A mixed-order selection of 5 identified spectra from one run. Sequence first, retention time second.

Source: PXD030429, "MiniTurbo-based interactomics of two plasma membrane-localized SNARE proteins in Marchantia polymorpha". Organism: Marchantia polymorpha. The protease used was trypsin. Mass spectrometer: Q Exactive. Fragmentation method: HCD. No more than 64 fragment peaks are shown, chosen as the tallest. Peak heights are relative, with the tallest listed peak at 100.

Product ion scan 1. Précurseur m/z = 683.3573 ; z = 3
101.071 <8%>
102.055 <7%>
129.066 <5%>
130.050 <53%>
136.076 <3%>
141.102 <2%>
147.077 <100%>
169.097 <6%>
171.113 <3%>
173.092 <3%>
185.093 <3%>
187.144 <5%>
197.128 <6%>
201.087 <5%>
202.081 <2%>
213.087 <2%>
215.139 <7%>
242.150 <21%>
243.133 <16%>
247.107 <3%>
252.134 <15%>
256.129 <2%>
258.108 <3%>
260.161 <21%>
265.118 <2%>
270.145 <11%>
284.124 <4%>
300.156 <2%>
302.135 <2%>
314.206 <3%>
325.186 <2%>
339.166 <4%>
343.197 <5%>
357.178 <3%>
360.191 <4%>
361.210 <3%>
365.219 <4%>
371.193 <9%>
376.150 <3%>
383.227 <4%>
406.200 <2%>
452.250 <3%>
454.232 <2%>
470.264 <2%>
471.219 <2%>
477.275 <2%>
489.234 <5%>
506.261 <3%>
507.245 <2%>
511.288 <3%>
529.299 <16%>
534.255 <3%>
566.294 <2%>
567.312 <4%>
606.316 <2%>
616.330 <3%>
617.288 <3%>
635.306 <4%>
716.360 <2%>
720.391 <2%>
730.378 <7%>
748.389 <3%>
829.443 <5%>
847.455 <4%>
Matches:
1) GALEYTIVVAETANSPATLQ (confidence 99%)
Peak identities:
101.071 <8%> = a2
102.055 <7%> = immonium E
129.066 <5%> = b2
130.050 <53%> = y1-NH3
136.076 <3%> = immonium Y
141.102 <2%> = internal PA-CO
147.077 <100%> = y1
169.097 <6%> = internal PA
171.113 <3%> = internal VA
173.092 <3%> = internal TA
185.093 <3%> = internal SP
187.144 <5%> = internal TI-CO
197.128 <6%> = internal TI-H2O
201.087 <5%> = internal AE
202.081 <2%> = internal NS
213.087 <2%> = unknown
215.139 <7%> = internal TI
242.150 <21%> = b3
243.133 <16%> = y2-NH3
247.107 <3%> = internal YT-H2O
252.134 <15%> = internal PAT-H2O
256.129 <2%> = internal SPA
258.108 <3%> = unknown
260.161 <21%> = y2
265.118 <2%> = internal YT
270.145 <11%> = internal PAT
284.124 <4%> = internal AET-H2O
300.156 <2%> = internal VAE
302.135 <2%> = internal AET
314.206 <3%> = internal TIV
325.186 <2%> = unknown
339.166 <4%> = unknown
343.197 <5%> = y3-H2O
357.178 <3%> = internal SPAT
360.191 <4%> = unknown
361.210 <3%> = y3
365.219 <4%> = unknown
371.193 <9%> = b4
376.150 <3%> = unknown
383.227 <4%> = internal PATL
406.200 <2%> = internal LEY
452.250 <3%> = unknown
454.232 <2%> = unknown
470.264 <2%> = unknown
471.219 <2%> = unknown
477.275 <2%> = unknown
489.234 <5%> = unknown
506.261 <3%> = a5
507.245 <2%> = internal LEYT
511.288 <3%> = y5-H2O
529.299 <16%> = y5
534.255 <3%> = b5
566.294 <2%> = unknown
567.312 <4%> = unknown
606.316 <2%> = unknown
616.330 <3%> = y6
617.288 <3%> = b6-H2O
635.306 <4%> = b6
716.360 <2%> = unknown
720.391 <2%> = a7
730.378 <7%> = y7
748.389 <3%> = b7
829.443 <5%> = b8-H2O
847.455 <4%> = b8
Elution time: 97.2 minutes

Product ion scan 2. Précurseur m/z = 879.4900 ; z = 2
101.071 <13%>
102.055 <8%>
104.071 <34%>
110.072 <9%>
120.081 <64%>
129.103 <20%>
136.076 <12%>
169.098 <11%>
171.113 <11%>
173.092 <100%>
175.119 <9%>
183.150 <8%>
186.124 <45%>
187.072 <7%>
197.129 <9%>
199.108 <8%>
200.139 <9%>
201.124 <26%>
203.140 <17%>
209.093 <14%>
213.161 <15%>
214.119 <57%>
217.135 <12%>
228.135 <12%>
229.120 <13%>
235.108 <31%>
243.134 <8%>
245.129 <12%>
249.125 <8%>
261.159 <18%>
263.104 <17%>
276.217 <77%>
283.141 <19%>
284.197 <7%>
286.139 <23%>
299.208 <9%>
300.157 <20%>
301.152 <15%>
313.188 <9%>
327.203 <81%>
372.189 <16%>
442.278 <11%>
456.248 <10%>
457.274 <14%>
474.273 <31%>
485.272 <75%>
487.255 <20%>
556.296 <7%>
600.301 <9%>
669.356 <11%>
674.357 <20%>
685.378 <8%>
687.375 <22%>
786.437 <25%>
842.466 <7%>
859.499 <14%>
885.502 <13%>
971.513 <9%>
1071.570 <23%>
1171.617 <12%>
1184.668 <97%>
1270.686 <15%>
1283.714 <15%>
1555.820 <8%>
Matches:
1) GKDAIPFLESLVVADIA (confidence 99%)
Peak identities:
101.071 <13%> = unknown
102.055 <8%> = immonium E
104.071 <34%> = unknown
110.072 <9%> = unknown
120.081 <64%> = immonium F
129.103 <20%> = unknown
136.076 <12%> = unknown
169.098 <11%> = b2-NH3
171.113 <11%> = unknown
173.092 <100%> = unknown
175.119 <9%> = unknown
183.150 <8%> = unknown
186.124 <45%> = b2
187.072 <7%> = unknown
197.129 <9%> = unknown
199.108 <8%> = unknown
200.139 <9%> = unknown
201.124 <26%> = unknown
203.140 <17%> = y2
209.093 <14%> = unknown
213.161 <15%> = unknown
214.119 <57%> = unknown
217.135 <12%> = unknown
228.135 <12%> = unknown
229.120 <13%> = unknown
235.108 <31%> = unknown
243.134 <8%> = unknown
245.129 <12%> = unknown
249.125 <8%> = unknown
261.159 <18%> = unknown
263.104 <17%> = unknown
276.217 <77%> = unknown
283.141 <19%> = b3-H2O
284.197 <7%> = unknown
286.139 <23%> = internal VAD
299.208 <9%> = unknown
300.157 <20%> = y3-H2O
301.152 <15%> = b3
313.188 <9%> = unknown
327.203 <81%> = unknown
372.189 <16%> = b4
442.278 <11%> = unknown
456.248 <10%> = unknown
457.274 <14%> = a5
474.273 <31%> = unknown
485.272 <75%> = b5
487.255 <20%> = internal PFLE
556.296 <7%> = unknown
600.301 <9%> = unknown
669.356 <11%> = unknown
674.357 <20%> = unknown
685.378 <8%> = b13 2+
687.375 <22%> = unknown
786.437 <25%> = unknown
842.466 <7%> = b8
859.499 <14%> = unknown
885.502 <13%> = unknown
971.513 <9%> = b9
1071.570 <23%> = unknown
1171.617 <12%> = b11
1184.668 <97%> = unknown
1270.686 <15%> = b12
1283.714 <15%> = unknown
1555.820 <8%> = b15
Elution time: 103.3 minutes

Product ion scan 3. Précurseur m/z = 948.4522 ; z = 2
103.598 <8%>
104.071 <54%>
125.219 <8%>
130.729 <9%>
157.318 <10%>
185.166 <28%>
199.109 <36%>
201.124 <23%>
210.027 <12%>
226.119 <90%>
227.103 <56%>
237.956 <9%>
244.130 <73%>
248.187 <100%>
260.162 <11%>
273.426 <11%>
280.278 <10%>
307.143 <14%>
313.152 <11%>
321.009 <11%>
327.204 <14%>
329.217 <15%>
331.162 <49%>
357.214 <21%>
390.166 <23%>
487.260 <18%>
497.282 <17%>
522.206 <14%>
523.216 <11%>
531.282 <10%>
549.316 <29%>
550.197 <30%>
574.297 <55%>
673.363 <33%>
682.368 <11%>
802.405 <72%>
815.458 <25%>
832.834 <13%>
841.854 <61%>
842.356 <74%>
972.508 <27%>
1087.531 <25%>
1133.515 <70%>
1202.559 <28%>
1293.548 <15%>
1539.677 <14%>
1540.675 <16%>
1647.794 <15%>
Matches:
1) GSVISSYDDGIEVSRPTN (confidence 99%)
Peak identities:
103.598 <8%> = unknown
104.071 <54%> = unknown
125.219 <8%> = unknown
130.729 <9%> = unknown
157.318 <10%> = unknown
185.166 <28%> = unknown
199.109 <36%> = unknown
201.124 <23%> = unknown
210.027 <12%> = unknown
226.119 <90%> = b3-H2O
227.103 <56%> = unknown
237.956 <9%> = unknown
244.130 <73%> = b3
248.187 <100%> = unknown
260.162 <11%> = unknown
273.426 <11%> = unknown
280.278 <10%> = unknown
307.143 <14%> = unknown
313.152 <11%> = y3-H2O
321.009 <11%> = unknown
327.204 <14%> = unknown
329.217 <15%> = a4
331.162 <49%> = y3
357.214 <21%> = b4
390.166 <23%> = unknown
487.260 <18%> = y4
497.282 <17%> = unknown
522.206 <14%> = unknown
523.216 <11%> = unknown
531.282 <10%> = b6
549.316 <29%> = unknown
550.197 <30%> = unknown
574.297 <55%> = y5
673.363 <33%> = y6
682.368 <11%> = unknown
802.405 <72%> = y7
815.458 <25%> = unknown
832.834 <13%> = unknown
841.854 <61%> = unknown
842.356 <74%> = unknown
972.508 <27%> = y9
1087.531 <25%> = y10
1133.515 <70%> = unknown
1202.559 <28%> = y11
1293.548 <15%> = unknown
1539.677 <14%> = y14
1540.675 <16%> = y14 isotope
1647.794 <15%> = unknown
Elution time: 88.3 minutes

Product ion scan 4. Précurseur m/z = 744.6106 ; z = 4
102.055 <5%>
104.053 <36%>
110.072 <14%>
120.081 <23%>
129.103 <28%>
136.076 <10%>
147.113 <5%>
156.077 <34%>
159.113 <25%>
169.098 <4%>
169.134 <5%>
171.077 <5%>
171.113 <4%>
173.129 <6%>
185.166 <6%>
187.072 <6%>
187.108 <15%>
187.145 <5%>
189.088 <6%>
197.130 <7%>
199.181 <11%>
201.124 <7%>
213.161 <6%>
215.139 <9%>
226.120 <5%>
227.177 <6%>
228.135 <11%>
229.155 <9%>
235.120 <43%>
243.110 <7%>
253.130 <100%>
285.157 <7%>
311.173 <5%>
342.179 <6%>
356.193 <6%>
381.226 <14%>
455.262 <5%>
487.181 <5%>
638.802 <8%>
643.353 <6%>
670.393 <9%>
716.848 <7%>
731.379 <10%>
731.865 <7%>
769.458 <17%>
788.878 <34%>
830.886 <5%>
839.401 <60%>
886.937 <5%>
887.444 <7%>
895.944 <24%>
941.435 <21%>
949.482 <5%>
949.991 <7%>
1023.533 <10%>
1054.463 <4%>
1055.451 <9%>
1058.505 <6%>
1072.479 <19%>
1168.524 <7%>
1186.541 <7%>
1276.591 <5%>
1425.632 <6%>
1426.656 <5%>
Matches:
1) INGAVNADADMLITSGGVSMGDKDYVKPH (confidence 99%)
Peak identities:
102.055 <5%> = unknown
104.053 <36%> = immonium M
110.072 <14%> = immonium H
120.081 <23%> = unknown
129.103 <28%> = unknown
136.076 <10%> = immonium Y
147.113 <5%> = unknown
156.077 <34%> = y1
159.113 <25%> = internal VS-CO
169.098 <4%> = internal VS-H2O
169.134 <5%> = unknown
171.077 <5%> = internal TS-H2O
171.113 <4%> = internal AV
173.129 <6%> = unknown
185.166 <6%> = unknown
187.072 <6%> = internal AD
187.108 <15%> = internal VS
187.145 <5%> = internal IT-CO
189.088 <6%> = internal TS
197.130 <7%> = internal IT-H2O
199.181 <11%> = internal LI-CO
201.124 <7%> = unknown
213.161 <6%> = unknown
215.139 <9%> = internal IT
226.120 <5%> = unknown
227.177 <6%> = internal LI
228.135 <11%> = b2
229.155 <9%> = unknown
235.120 <43%> = y2-H2O
243.110 <7%> = internal NGA
253.130 <100%> = y2
285.157 <7%> = b3
311.173 <5%> = unknown
342.179 <6%> = internal NGAV
356.193 <6%> = b4
381.226 <14%> = y3
455.262 <5%> = b5
487.181 <5%> = unknown
638.802 <8%> = y11 2+
643.353 <6%> = y5
670.393 <9%> = unknown
716.848 <7%> = y13 2+
731.379 <10%> = unknown
731.865 <7%> = unknown
769.458 <17%> = unknown
788.878 <34%> = y15 2+
830.886 <5%> = y16-NH3 2+
839.401 <60%> = y16 2+
886.937 <5%> = y17-H2O 2+
887.444 <7%> = y17-H2O 2+ isotope
895.944 <24%> = y17 2+
941.435 <21%> = b10
949.482 <5%> = unknown
949.991 <7%> = unknown
1023.533 <10%> = unknown
1054.463 <4%> = b11-H2O
1055.451 <9%> = b11-NH3
1058.505 <6%> = unknown
1072.479 <19%> = b11
1168.524 <7%> = b12-NH3
1186.541 <7%> = unknown
1276.591 <5%> = y11
1425.632 <6%> = unknown
1426.656 <5%> = unknown
Elution time: 99.3 minutes

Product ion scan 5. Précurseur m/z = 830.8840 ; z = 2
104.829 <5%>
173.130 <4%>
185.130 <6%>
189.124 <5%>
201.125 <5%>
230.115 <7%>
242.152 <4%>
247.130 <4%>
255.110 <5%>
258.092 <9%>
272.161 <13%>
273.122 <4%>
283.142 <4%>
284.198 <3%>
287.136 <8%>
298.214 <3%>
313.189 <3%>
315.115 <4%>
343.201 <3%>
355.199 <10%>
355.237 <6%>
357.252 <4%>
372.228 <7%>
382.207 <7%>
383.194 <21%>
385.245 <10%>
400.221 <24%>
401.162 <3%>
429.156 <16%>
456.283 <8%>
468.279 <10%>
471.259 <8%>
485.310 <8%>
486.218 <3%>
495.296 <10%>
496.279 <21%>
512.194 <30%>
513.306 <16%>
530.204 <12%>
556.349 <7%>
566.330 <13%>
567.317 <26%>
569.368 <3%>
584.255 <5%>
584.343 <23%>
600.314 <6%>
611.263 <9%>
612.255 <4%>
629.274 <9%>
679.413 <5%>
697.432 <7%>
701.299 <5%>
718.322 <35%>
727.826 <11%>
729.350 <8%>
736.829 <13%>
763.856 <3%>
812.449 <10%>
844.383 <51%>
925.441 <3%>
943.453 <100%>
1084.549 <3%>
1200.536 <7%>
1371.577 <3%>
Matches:
1) RQESVEDVPC(cam)GNTVA (confidence 99%)
Peak identities:
104.829 <5%> = unknown
173.130 <4%> = unknown
185.130 <6%> = unknown
189.124 <5%> = y2
201.125 <5%> = unknown
230.115 <7%> = unknown
242.152 <4%> = unknown
247.130 <4%> = unknown
255.110 <5%> = internal GNT-H2O
258.092 <9%> = unknown
272.161 <13%> = y3-H2O
273.122 <4%> = internal GNT
283.142 <4%> = unknown
284.198 <3%> = unknown
287.136 <8%> = unknown
298.214 <3%> = unknown
313.189 <3%> = unknown
315.115 <4%> = internal PC(cam)G
343.201 <3%> = unknown
355.199 <10%> = unknown
355.237 <6%> = unknown
357.252 <4%> = unknown
372.228 <7%> = unknown
382.207 <7%> = unknown
383.194 <21%> = unknown
385.245 <10%> = unknown
400.221 <24%> = unknown
401.162 <3%> = unknown
429.156 <16%> = internal PC(cam)GN
456.283 <8%> = unknown
468.279 <10%> = unknown
471.259 <8%> = unknown
485.310 <8%> = unknown
486.218 <3%> = unknown
495.296 <10%> = unknown
496.279 <21%> = unknown
512.194 <30%> = unknown
513.306 <16%> = unknown
530.204 <12%> = internal PC(cam)GNT
556.349 <7%> = unknown
566.330 <13%> = unknown
567.317 <26%> = unknown
569.368 <3%> = unknown
584.255 <5%> = unknown
584.343 <23%> = unknown
600.314 <6%> = b5
611.263 <9%> = unknown
612.255 <4%> = unknown
629.274 <9%> = internal PC(cam)GNTV
679.413 <5%> = unknown
697.432 <7%> = unknown
701.299 <5%> = y7-NH3
718.322 <35%> = y7
727.826 <11%> = b13-H2O 2+
729.350 <8%> = b6
736.829 <13%> = b13 2+
763.856 <3%> = unknown
812.449 <10%> = unknown
844.383 <51%> = b7
925.441 <3%> = b8-H2O
943.453 <100%> = b8
1084.549 <3%> = unknown
1200.536 <7%> = b10
1371.577 <3%> = unknown
Elution time: 75.5 minutes